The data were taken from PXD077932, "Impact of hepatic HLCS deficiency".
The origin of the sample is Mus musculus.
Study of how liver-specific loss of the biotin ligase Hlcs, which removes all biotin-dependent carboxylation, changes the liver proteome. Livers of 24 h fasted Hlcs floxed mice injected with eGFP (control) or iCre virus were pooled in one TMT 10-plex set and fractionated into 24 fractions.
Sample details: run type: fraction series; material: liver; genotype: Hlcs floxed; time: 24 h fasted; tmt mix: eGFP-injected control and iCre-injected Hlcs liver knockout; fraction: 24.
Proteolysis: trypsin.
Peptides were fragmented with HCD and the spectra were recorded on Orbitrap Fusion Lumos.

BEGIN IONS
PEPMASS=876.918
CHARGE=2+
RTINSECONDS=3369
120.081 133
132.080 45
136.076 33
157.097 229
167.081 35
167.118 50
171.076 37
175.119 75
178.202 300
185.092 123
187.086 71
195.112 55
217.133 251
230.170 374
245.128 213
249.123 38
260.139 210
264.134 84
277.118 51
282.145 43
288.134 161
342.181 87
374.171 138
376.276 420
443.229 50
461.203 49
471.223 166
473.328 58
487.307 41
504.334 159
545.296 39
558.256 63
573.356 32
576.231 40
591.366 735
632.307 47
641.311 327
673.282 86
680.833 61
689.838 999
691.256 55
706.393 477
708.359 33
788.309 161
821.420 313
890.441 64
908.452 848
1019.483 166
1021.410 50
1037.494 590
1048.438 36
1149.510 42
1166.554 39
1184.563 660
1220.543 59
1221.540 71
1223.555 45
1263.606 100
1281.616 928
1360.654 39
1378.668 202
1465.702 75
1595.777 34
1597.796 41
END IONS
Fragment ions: 120.081 is imm F, 157.097 is int SP-CO, 167.081 is int SP-H2O, 167.118 is int PP-CO, 185.092 is int SP, 195.112 is int PP, 217.133 is int PF-CO, 230.170 is whole tag, 245.128 is int PF, 249.123 is int FE-CO, 260.139 is a2, 264.134 is int SPP-H2O, 277.118 is int FE, 282.145 is int SPP, 288.134 is b2, 342.181 is int PPF, 374.171 is int PFE, 376.276 is y1, 461.203 is int PFES, 471.223 is int PPFE, 487.307 is y2-NH3, 504.334 is y2, 558.256 is int PPFES, 573.356 is y3-H2O, 576.231 is int PFESD, 591.366 is y3, 632.307 is y9-H2O++, 641.311 is y9++, 673.282 is int PPFESD, 680.833 is y10-H2O++, 689.838 is y10++, 691.256 is int PFESDD, 706.393 is y4, 821.420 is y5, 890.441 is y6-H2O, 908.452 is y6, 1019.483 is y7-H2O, 1037.494 is y7, 1166.554 is y8-H2O, 1184.563 is y8, 1263.606 is y9-H2O, 1281.616 is y9, 1360.654 is y10-H2O, 1378.668 is y10, 1465.702 is y11
ID: TWSPPFESDDSQK(tmt) (confidence 99%)
Elemental formula: C75[13C]4H114N17[15N]O27
Matched intensity: 89%
Bonds covered: 11 of 12
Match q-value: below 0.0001
Protein match: Insulin receptor (Insr, P15208)
Position in protein: 686-698
Taxon: Mus musculus
Neutral mass: 1751.821 Da
Stretches of unproven order: T1-W2